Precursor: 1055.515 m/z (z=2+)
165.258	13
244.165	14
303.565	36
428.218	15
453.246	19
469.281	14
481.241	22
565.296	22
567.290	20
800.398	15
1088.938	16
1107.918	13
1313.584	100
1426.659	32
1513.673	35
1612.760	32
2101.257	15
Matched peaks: {"565.296": "y5+", "1313.584": "y11+", "1426.659": "y12+ +L", "1612.760": "y14+ +VS", "481.241": "b5-NH3+"}
Sequence: QGAQIVSLPEC(pam)FNSPYGTK [0.90]
Modifications: propionamide on C11
Intensity explained: 48%
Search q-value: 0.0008
Source protein: Omega-amidase NIT2 (NIT2, Q2T9R6)
Residues: 34-52
Taxon: Bos taurus
Neutral mass: 2109.015 Da

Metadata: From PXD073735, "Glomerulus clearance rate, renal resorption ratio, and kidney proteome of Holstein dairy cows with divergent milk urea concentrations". Source organism: Bos taurus. Experimental condition: strain: German Holstein; material: kidney cortex and medulla; medium: total mixed ration, 15% crude protein. Protease for the digest: trypsin. The spectra were recorded on Q Exactive HF.